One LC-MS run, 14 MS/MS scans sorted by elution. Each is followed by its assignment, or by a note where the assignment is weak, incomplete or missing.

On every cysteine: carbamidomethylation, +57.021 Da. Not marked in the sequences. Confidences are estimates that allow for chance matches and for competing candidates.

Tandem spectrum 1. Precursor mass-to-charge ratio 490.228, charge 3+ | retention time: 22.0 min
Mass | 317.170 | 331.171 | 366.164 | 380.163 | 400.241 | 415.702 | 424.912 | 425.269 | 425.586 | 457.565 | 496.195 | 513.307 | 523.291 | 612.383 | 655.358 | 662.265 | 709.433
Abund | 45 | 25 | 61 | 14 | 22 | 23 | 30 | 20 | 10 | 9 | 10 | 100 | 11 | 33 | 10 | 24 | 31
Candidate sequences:
1. ARST(ph)PS(ph)PVLQPR: 0.55
2. ARS(ph)TPS(ph)PVLQPR: 0.25
3. ARS(ph)T(ph)PSPVLQPR: 0.05
The peaks do not settle the modification site.
Measured neutral mass: 1467.662 Da
Fragment annotation, assuming the first:
513.307  y4+
612.383  y5+
709.433  y6+
496.195  b4+
662.265  b6-H3PO4+
380.163  b7-H3PO4++
457.565  parent-H3PO4+++

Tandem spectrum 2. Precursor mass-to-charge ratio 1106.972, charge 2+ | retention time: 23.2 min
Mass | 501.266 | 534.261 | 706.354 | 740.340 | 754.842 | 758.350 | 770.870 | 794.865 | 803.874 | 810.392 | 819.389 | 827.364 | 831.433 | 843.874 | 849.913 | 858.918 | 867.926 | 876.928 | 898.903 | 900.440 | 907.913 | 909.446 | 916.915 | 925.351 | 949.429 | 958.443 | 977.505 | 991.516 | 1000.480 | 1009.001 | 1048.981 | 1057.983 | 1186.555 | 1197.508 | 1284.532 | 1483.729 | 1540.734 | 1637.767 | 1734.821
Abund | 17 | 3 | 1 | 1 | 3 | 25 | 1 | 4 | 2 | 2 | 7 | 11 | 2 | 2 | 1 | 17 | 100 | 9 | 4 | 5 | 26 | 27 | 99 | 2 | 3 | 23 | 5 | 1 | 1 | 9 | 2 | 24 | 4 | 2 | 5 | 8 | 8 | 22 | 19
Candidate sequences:
1. AQT(ph)PPGPSLSGSKS(ph)PCPQEK: 0.98
Theoretical neutral mass: 2211.9273 Da; Measured neutral mass: 2211.929 Da; Order not shown by the fragments: A1-T3, P4-L9, G11-K13, P15-C16, P17-K20
Fragment annotation:
501.266  y4+
758.350  y6+
925.351  y7+
1197.508  y10+
1284.532  y11+
916.915  y17++
740.340  y6-H2O+
827.364  y7-H3PO4+
1186.555  y11-H3PO4+
1483.729  y14-H3PO4+
1540.734  y15-H3PO4+
770.870  y15-H3PO4++
867.926  y17-H3PO4++
907.913  y17-H2O++
958.443  y18-H3PO4++
534.261  b6-H3PO4+
831.433  b9-H3PO4+
1057.983  parent-H3PO4++

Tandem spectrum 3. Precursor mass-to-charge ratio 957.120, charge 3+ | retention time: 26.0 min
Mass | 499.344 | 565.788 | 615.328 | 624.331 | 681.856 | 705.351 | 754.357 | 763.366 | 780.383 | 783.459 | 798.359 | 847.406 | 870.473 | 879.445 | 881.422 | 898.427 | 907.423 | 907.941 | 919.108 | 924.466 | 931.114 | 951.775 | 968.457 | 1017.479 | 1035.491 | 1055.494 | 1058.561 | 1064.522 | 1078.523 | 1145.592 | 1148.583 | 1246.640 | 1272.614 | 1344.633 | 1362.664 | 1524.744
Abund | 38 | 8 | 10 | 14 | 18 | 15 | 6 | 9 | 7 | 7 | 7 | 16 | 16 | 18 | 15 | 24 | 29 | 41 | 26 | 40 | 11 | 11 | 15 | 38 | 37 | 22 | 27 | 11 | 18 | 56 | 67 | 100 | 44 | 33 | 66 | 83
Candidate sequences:
1. KVTGTEGSSSTLVDYTSTSSTGGS(ph)PVRK: 0.95
Theoretical neutral mass: 2868.3390 Da; Measured neutral mass: 2868.338 Da; Order not shown by the fragments: K1-S9, S10-T11, T16-T18, G22-S24, P25-K28
Fragment annotation:
499.344  y4+
780.383  y7+
881.422  y8+
968.457  y9+
1055.494  y10+
1344.633  y13+
754.357  y14++
847.406  b9+
1035.491  b11+
1148.583  b12+
624.331  b13++
1362.664  b14+
763.366  b15++
907.941  b18++
705.351  y6-H2O+
783.459  y8-H3PO4+
870.473  y9-H3PO4+
1058.561  y11-H3PO4+
1145.592  y12-H3PO4+
1246.640  y13-H3PO4+
1524.744  y15-H3PO4+
1078.523  y22-H3PO4++
1272.614  y26-H3PO4++
1017.479  b11-H2O+
565.788  b12-H2O++
615.328  b13-H2O++
924.466  parent-H3PO4+++

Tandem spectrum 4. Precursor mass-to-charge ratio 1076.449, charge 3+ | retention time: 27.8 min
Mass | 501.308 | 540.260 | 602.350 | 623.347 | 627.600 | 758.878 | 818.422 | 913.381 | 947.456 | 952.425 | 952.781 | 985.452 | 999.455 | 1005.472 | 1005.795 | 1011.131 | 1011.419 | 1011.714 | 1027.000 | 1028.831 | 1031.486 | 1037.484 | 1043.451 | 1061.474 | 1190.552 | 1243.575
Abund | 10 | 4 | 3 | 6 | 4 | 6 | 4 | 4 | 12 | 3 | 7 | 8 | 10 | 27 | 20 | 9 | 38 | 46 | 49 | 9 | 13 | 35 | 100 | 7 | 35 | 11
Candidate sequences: unassigned
Measured neutral mass: 3226.325 Da

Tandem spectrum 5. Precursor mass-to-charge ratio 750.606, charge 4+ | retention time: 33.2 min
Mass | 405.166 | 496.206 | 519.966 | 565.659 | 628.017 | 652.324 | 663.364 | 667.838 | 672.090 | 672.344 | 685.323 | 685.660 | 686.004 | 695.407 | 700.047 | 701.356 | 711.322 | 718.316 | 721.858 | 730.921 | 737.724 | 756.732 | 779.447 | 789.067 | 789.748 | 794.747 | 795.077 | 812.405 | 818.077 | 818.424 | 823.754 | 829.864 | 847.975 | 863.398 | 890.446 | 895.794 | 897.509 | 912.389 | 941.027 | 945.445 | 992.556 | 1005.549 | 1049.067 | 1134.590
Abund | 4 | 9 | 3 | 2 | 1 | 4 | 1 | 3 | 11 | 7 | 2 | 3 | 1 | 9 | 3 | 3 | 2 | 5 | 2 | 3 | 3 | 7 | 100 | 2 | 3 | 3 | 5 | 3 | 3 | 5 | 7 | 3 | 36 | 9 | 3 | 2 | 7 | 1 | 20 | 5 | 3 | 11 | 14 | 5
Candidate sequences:
1. S(ph)ESFSNGNSESVHPALQRPAEPQVPVR: 0.45
2. SES(ph)FSNGNSESVHPALQRPAEPQVPVR: 0.30
3. SESFS(ph)NGNSESVHPALQRPAEPQVPVR: 0.20
The peaks do not settle the modification site.
Measured neutral mass: 2998.395 Da
Fragment annotation, assuming the first:
992.556  y9+
730.921  y13++
779.447  y14++
519.966  y14+++
847.975  y15++
565.659  y15+++
897.509  y16++
941.027  y17++
1005.549  y18++
1049.067  y19++
737.724  y20+++
1134.590  y21++
756.732  y21+++
794.747  y22+++
823.754  y23+++
795.077  y22+++ 13C

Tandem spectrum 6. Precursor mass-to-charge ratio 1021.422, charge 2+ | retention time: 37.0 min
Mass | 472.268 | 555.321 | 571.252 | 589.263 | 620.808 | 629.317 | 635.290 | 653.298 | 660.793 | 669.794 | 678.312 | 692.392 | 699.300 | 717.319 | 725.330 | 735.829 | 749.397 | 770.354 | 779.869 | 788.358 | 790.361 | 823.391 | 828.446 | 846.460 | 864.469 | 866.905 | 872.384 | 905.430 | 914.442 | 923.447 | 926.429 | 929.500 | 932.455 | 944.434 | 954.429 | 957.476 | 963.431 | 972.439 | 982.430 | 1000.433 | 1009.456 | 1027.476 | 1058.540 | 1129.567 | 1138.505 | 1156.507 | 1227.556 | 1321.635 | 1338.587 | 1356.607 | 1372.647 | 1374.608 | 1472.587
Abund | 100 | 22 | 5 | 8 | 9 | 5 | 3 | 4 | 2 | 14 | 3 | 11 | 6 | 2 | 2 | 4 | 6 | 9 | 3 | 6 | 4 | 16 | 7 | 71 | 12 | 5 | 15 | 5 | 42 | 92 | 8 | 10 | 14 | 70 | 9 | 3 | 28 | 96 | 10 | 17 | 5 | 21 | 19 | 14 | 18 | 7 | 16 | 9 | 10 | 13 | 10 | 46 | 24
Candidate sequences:
1. LSSWDQAET(ph)PGHT(ph)PSLR: 0.85
2. LSSWDQAET(ph)PGHTPS(ph)LR: 0.15
The peaks do not settle the modification site.
Theoretical neutral mass: 2040.8344 Da; Measured neutral mass: 2040.829 Da; Order not shown by the fragments: L1-D5, E8-T9, P10-G11, T13-R17
Fragment annotation, assuming the first:
653.298  y5+
790.361  y6+
944.434  y8+
589.263  b5+
717.319  b6+
788.358  b7+
555.321  y5-H3PO4+
635.290  y5-H2O+
749.397  y7-H3PO4+
846.460  y8-H3PO4+
926.429  y8-H2O+
1027.476  y9-H3PO4+
1156.507  y10-H3PO4+
1227.556  y11-H3PO4+
678.312  y12-H3PO4++
735.829  y13-H3PO4++
872.384  y15-H3PO4++
571.252  b5-H2O+
770.354  b7-H2O+
1000.433  b9-H3PO4+
1472.587  b13-H3PO4+
972.439  parent-H3PO4++

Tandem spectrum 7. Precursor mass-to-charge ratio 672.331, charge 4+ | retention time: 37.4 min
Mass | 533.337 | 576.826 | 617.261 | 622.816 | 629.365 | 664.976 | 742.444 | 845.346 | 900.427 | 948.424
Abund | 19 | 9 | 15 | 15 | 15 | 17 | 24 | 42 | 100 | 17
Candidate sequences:
1. TS(ph)SS(ph)ETEEKKPEKPLILQSLGPK: 0.10
2. TS(ph)S(ph)SETEEKKPEKPLILQSLGPK: 0.10
3. TSS(ph)S(ph)ETEEKKPEKPLILQSLGPK: 0.05
4. TS(ph)SSET(ph)EEKKPEKPLILQSLGPK: 0.05
The peaks do not settle the modification site.
Measured neutral mass: 2685.295 Da
Fragment annotation, assuming the first:
629.365  y6+
742.444  y7+
533.337  y10++

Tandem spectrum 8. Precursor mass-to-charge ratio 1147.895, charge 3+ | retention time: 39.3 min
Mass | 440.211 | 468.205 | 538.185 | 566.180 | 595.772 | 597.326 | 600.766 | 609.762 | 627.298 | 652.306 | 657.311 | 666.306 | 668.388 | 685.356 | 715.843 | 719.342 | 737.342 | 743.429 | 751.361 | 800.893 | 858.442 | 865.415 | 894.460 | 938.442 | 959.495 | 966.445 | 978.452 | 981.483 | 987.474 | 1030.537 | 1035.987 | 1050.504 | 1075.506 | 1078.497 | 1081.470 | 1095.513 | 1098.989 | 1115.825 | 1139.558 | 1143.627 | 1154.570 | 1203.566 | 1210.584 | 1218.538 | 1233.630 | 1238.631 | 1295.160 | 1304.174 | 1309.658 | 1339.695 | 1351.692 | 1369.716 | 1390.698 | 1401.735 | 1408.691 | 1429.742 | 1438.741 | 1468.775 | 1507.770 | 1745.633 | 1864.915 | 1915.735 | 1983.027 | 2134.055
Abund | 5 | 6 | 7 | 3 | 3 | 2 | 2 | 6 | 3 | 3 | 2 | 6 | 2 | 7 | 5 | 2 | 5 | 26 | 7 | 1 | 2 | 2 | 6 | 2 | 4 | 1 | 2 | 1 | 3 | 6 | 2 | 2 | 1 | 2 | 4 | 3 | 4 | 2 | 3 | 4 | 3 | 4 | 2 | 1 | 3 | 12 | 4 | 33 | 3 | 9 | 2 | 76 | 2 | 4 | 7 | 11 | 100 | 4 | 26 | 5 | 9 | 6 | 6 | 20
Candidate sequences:
1. SDS(ph)PVPTAPTSGGPKPSTASAVPELATDPELEKK: 0.75
2. S(ph)DSPVPTAPTSGGPKPSTASAVPELATDPELEKK: 0.15
The peaks do not settle the modification site.
Measured neutral mass: 3440.663 Da
Fragment annotation, assuming the first:
743.429  y6+
858.442  y7+
959.495  y8+
1030.537  y9+
1143.627  y10+
1369.716  y12+
685.356  y12++
1468.775  y13+
1983.027  y19+
1304.174  y26++
1339.695  y27++
1438.741  y29++
566.180  b5+
1351.692  y12-H2O+
1295.160  y26-H2O++
1429.742  y29-H2O++
468.205  b5-H3PO4+
666.306  b7-H3PO4+
737.342  b8-H3PO4+
938.442  b21-H3PO4++
978.452  b21-H2O++
538.185  a5+
597.326  internal PELEK
627.298  internal PELATD

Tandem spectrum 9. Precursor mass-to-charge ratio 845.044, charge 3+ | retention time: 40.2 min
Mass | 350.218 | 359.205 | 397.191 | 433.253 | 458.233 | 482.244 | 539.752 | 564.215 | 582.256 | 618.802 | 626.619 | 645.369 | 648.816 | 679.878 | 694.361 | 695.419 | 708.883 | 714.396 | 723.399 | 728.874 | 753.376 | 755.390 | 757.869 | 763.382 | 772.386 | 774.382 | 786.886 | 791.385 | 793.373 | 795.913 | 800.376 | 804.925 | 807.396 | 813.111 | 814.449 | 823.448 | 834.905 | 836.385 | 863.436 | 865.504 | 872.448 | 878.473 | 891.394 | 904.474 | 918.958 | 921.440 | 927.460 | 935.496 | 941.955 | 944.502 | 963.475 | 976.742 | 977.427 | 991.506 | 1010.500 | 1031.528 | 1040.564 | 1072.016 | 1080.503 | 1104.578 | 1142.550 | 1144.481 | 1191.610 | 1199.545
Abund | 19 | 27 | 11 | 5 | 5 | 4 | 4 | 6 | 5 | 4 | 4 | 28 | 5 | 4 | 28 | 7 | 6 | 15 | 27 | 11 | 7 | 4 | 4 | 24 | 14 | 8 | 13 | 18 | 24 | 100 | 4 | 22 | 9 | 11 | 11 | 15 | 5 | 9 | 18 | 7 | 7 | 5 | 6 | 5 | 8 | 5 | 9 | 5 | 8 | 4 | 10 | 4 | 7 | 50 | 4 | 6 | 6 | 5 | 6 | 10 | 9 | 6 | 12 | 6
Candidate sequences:
1. AGM(ox)SSNQSISS(ph)PVLDAVPRT(ph)PSR: 0.85
Theoretical neutral mass: 2532.1081 Da; Measured neutral mass: 2532.110 Da; Order not shown by the fragments: A1-N6, S8-S11, P12-V13, A16-V17, P18-T20, P21-R23
Fragment annotation:
359.205  y3+
793.373  y6+
397.191  y6++
963.475  y8+
482.244  y8++
539.752  y9++
1191.610  y10+
694.361  y12++
921.440  y16++
564.215  b6+
865.504  y8-H3PO4+
433.253  y8-H3PO4++
645.369  y12-H3PO4++
728.874  y13-H3PO4++
772.386  y14-H3PO4++
872.448  y16-H3PO4++

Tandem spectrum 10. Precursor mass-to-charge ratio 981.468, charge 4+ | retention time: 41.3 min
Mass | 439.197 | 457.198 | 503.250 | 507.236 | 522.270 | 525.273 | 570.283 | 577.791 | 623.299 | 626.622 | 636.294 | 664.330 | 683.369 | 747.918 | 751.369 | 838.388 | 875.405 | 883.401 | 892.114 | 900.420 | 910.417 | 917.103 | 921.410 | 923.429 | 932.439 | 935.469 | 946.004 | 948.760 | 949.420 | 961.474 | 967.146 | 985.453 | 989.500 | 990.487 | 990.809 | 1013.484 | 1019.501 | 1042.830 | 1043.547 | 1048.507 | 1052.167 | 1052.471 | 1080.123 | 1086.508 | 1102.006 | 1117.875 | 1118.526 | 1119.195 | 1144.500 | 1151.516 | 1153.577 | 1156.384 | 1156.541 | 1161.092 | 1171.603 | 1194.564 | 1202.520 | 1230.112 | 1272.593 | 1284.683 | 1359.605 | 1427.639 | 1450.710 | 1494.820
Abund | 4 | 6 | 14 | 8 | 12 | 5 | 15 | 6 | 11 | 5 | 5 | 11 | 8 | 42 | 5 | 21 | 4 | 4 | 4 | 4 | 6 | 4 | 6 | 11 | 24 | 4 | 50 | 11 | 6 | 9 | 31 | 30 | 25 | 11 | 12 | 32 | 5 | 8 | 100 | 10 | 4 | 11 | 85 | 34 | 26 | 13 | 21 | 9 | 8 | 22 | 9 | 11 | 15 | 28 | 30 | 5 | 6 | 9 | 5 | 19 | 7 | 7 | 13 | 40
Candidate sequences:
1. GAAAADLLSSS(ph)PESQHGGTQSPGGGQPLLQPTKVDAAEGR: 0.50
2. GAAAADLLSS(ph)SPESQHGGTQSPGGGQPLLQPTKVDAAEGR: 0.10
3. GAAAADLLSSSPES(ph)QHGGTQSPGGGQPLLQPTKVDAAEGR: 0.10
4. GAAAADLLS(ph)SSPESQHGGTQSPGGGQPLLQPTKVDAAEGR: 0.10
The peaks do not settle the modification site.
Measured neutral mass: 3921.843 Da
Fragment annotation, assuming the first:
503.250  y5+
1043.547  y10+
522.270  y10++
1171.603  y11+
1284.683  y12+
1494.820  y14+
747.918  y14++
946.004  y19++
1161.092  y24++
967.146  y29+++
1118.526  y33+++
1194.564  y35+++
457.198  b6+
570.283  b7+
683.369  b8+
1153.577  y11-H2O+
577.791  y11-NH3++
439.197  b6-H2O+
1102.006  b25-H3PO4++

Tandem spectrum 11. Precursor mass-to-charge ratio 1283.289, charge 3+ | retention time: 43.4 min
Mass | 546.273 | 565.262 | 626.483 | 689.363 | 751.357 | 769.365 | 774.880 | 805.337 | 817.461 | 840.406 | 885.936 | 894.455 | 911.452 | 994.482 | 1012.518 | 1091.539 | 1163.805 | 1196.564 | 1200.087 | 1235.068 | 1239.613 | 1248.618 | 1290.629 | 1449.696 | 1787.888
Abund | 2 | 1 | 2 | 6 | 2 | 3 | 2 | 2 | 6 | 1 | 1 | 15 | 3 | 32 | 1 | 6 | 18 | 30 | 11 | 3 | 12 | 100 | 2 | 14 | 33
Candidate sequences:
1. IFPPETSASVAAT(ph)PPPSTASAPAAVNSSASADKPLSNMK: 0.20
2. IFPPETSASVAATPPPS(ph)TASAPAAVNSSASADKPLSNMK: 0.10
3. IFPPETS(ph)ASVAATPPPSTASAPAAVNSSASADKPLSNMK: 0.05
4. IFPPETSAS(ph)VAATPPPSTASAPAAVNSSASADKPLSNMK: 0.05
The peaks do not settle the modification site.
Measured neutral mass: 3846.845 Da
Fragment annotation, assuming the first:
689.363  y6+
817.461  y7+
1248.618  y12+
1449.696  y14+
774.880  y15++
1787.888  y18+
894.455  y18++
1200.087  y25++
1196.564  y37+++
885.936  y18-NH3++
1239.613  y26-H2O++

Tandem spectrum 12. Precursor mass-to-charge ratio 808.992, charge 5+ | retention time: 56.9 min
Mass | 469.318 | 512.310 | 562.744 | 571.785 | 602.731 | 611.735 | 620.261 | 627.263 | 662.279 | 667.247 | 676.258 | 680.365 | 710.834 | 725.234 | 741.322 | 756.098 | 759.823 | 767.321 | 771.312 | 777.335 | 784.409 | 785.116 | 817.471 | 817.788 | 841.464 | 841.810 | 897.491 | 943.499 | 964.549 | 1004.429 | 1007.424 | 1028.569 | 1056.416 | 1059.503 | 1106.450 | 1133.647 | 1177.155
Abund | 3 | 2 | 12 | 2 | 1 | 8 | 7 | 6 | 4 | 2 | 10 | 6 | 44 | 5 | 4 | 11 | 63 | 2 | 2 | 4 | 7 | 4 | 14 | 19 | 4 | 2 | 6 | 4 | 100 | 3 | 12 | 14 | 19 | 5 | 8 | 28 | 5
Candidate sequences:
1. RLLEDS(ph)DS(ph)EDEAAPSPLQPALRPNPTAILDEAPKPK: 0.55
2. RLLEDS(ph)DSEDEAAPS(ph)PLQPALRPNPTAILDEAPKPK: 0.15
3. RLLEDSDS(ph)EDEAAPS(ph)PLQPALRPNPTAILDEAPKPK: 0.15
The peaks do not settle the modification site.
Measured neutral mass: 4039.924 Da
Fragment annotation, assuming the first:
469.318  y4+
784.409  y7+
897.491  y8+
964.549  y18++
1028.569  y19++
1133.647  y21++
756.098  y21+++
1177.155  y22++
785.116  y22+++
817.471  y23+++
512.310  b4+
725.234  b11++
611.735  b10-H3PO4++
676.258  b11-H3PO4++

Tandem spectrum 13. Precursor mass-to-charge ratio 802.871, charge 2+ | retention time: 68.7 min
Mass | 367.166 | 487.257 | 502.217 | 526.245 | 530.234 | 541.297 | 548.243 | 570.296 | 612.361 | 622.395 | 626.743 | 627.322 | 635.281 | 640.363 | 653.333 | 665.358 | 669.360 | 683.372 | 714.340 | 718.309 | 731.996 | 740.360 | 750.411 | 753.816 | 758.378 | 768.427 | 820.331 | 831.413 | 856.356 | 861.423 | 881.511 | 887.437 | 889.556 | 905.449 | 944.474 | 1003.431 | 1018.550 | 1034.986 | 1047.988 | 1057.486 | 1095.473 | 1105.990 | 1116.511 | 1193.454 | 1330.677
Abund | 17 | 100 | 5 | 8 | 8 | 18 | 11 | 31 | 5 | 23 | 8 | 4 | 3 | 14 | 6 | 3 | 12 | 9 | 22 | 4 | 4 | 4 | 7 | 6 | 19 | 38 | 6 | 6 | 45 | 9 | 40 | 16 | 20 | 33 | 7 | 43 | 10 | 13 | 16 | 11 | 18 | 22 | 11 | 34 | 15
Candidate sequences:
1. (pyro)-QGEHLSNSTSAFSTR: 0.60
Measured neutral mass: 1603.727 Da
Fragment annotation:
1057.486  y10+
548.243  b5+
635.281  b6+
1095.473  b11+
530.234  b5-H2O+

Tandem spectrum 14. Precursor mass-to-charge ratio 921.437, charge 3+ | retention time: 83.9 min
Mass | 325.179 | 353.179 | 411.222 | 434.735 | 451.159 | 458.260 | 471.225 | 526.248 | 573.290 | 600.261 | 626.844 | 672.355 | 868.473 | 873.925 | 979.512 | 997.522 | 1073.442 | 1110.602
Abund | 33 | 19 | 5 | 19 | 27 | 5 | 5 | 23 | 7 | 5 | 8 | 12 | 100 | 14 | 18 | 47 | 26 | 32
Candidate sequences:
1. SS(ph)PVPEM(ox)LEESQELLEPVVDDVPK: 0.70
2. S(ph)SPVPEM(ox)LEESQELLEPVVDDVPK: 0.15
The peaks do not settle the modification site.
Measured neutral mass: 2761.289 Da
Fragment annotation, assuming the first:
458.260  y4+
573.290  y5+
672.355  y6+
868.473  y8+
434.735  y8++
997.522  y9+
1110.602  y10+
451.159  b4+
979.512  y9-H2O+
353.179  b4-H3PO4+
411.222  internal PVVD
526.248  internal PVVDD

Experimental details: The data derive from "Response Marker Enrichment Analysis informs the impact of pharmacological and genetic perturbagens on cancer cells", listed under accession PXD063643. Taxonomy: Homo sapiens. This study builds and validates an enrichment method, Response Marker Enrichment Analysis, for inferring the effects of drugs on cancer cells from proteomics data. In this phosphoproteomics set, three acute myeloid leukaemia cell lines (P31/FUJ, MV4-11, HL-60) were treated with cytarabine for 2, 6 or 24 hours or left as controls, in triplicate, to build compound activity marker signatures. Conditions of this sample: strain: P31/FUJ; material: acute myeloid leukaemia cell line cells; health: acute myeloid leukaemia; treatment: cytarabine; dose: 2 µM; time: 24 h; extract: phosphopeptide enrichment (TiO2). Digested with trypsin. Analysis was carried out on Q Exactive.